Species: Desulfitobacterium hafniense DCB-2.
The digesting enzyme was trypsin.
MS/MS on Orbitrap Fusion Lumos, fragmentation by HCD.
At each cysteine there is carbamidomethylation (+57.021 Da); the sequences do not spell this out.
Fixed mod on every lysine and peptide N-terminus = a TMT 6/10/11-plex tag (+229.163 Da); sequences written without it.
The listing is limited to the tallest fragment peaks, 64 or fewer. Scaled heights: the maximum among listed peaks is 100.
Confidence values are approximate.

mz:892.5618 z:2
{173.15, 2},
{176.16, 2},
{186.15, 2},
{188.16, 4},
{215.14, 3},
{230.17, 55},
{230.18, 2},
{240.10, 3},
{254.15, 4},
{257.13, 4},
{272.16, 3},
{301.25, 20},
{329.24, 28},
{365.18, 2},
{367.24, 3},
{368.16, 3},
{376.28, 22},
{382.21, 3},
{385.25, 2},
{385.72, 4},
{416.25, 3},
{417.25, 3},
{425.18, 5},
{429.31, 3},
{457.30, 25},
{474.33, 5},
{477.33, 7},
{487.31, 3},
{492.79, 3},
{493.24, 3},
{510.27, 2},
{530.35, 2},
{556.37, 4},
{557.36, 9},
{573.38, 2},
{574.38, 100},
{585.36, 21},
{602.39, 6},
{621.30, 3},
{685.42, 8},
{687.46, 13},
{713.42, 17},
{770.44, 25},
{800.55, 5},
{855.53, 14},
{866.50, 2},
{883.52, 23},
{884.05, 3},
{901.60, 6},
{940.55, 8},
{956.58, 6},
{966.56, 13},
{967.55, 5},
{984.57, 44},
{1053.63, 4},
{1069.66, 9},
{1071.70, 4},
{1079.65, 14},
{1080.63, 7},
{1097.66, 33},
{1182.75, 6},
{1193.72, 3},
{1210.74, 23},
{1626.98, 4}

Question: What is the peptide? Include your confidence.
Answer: VQQQGLTLIPTK (confident, 99%)

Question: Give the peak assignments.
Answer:
- internal LT, 215.14
- intact tag, 230.17
- internal GLT-H2O, 254.15
- internal QQ, 257.13
- internal GLT, 272.16
- a1, 301.25
- b1, 329.24
- y1, 376.28
- internal GLTL, 385.25
- a2, 429.31
- b2, 457.30
- y2, 477.33
- y3-H2O, 556.37
- a3, 557.36
- y3, 574.38
- b3, 585.36
- a4, 685.42
- y4, 687.46
- b4, 713.42
- b5, 770.44
- y5, 800.55
- a6, 855.53
- b6-NH3, 866.50
- b6, 883.52
- prec-NH3++, 884.05
- y6, 901.60
- a7, 956.58
- b7-H2O, 966.56
- b7-NH3, 967.55
- b7, 984.57
- a8, 1069.66
- y8, 1071.70
- b8-H2O, 1079.65
- b8-NH3, 1080.63
- b8, 1097.66
- y9-NH3, 1182.75
- b9-NH3, 1193.72
- b9, 1210.74

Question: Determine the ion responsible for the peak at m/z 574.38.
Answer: The ion observed at m/z 574.38 is y3. It represents the last 3 residues (PTK), charge 1+.

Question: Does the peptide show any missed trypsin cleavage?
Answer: No, none.

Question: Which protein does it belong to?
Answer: SsrA-binding protein (smpB, B8FXV6), residues 98 to 109.

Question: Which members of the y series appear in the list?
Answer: y1, y2, y3, y4, y5, y6 and y8.